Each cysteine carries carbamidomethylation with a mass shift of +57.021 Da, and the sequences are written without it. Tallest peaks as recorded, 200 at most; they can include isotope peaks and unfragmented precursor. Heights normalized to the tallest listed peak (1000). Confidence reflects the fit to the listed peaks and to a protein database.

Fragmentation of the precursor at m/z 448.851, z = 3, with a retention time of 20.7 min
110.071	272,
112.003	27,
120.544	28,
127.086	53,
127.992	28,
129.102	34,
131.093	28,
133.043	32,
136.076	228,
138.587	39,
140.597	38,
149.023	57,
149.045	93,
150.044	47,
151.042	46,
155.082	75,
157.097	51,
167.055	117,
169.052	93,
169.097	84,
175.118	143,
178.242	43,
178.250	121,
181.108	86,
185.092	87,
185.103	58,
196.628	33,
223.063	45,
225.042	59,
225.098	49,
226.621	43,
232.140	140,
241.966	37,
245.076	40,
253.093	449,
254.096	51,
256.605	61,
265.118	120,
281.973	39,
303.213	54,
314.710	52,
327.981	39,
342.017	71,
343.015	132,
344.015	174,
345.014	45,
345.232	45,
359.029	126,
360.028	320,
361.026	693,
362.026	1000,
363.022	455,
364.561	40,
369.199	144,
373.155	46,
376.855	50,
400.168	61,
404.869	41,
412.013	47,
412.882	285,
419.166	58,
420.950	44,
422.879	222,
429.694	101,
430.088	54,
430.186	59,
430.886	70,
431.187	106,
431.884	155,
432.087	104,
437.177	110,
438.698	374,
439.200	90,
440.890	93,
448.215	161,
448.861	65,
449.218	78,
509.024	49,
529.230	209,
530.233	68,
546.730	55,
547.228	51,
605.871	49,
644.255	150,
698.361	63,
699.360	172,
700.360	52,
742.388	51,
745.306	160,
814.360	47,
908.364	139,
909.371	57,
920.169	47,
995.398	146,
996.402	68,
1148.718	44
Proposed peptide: HDPSYTDCHGR [99%]
Modified residues: only the fixed ones | Molecular formula: C54H77N19O20S | Calculated monoisotopic mass: 1343.5313 Da | Intensity explained: 29% | Bond coverage: 9 of 10 | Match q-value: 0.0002 | Measured neutral mass: 1343.531 Da
Annotated peaks: 253.093 b2 | 110.071 imm H | 136.076 imm Y | 529.230 y4 | 745.306 y6 | 644.255 y5 | 995.398 y8 | 369.199 y3 | 175.118 y1 | 232.140 y2 | 908.364 y7 | 265.118 y4 2+ | 437.177 b4 | 996.402 y8 isotope | 530.233 y4 isotope | 256.605 y4-NH3 2+ | 185.103 y3 2+ | 419.166 b4-H2O | 909.371 y7 isotope | 546.730 y9 2+ | 254.096 b2 isotope | 547.228 y9 2+ isotope | 225.098 a2 | 373.155 y6 2+ | 133.043 imm C(cam)

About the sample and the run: Sampled organism(s): Homo sapiens. Sample details: material: intervertebral disc; extract: 4M guanidine hydrochloride extract, tryptic peptides; fraction: high pH reversed-phase fraction 2. Digested with trypsin. Mass spectrometer Orbitrap Fusion Lumos, fragmentation HCD.